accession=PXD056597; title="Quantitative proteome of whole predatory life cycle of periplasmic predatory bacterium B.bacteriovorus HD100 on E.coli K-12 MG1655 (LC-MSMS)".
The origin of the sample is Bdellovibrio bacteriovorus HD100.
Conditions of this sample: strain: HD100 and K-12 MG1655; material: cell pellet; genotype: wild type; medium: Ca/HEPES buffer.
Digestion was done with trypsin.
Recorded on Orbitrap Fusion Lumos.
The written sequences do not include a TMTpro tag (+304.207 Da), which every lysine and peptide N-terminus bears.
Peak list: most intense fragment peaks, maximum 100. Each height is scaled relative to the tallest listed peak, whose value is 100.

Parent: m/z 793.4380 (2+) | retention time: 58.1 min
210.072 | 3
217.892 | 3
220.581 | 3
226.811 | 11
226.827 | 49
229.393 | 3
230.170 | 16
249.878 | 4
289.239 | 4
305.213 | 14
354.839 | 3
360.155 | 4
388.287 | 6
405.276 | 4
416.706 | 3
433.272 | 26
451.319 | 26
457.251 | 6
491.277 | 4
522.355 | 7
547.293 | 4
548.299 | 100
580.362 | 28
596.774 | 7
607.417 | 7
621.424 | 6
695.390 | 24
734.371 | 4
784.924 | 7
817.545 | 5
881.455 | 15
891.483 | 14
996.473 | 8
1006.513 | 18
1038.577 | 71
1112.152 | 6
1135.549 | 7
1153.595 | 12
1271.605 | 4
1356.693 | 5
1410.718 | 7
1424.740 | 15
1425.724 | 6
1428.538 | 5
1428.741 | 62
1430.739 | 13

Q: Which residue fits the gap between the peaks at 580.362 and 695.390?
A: That is a gap of 115.028, so it matches aspartate (D) (residue mass 115.027).

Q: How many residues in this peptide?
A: 8 amino acid residues.

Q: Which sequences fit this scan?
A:
1. QDPFVDEK - confident, 98%

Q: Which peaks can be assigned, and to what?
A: intact tag (305.213) | internal DPF (360.155) | a1 (405.276) | b1 (433.272) | y1 (451.319) | b2 (548.299) | y2 (580.362) | y3 (695.390) | precursor-NH3++ (784.924) | b5 (891.483) | b6 (1006.513) | y6 (1038.577) | b7 (1135.549) | y7 (1153.595)

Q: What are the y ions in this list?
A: y1, y2, y3, y6 and y7.

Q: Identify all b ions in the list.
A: b1, b2, b5, b6 and b7.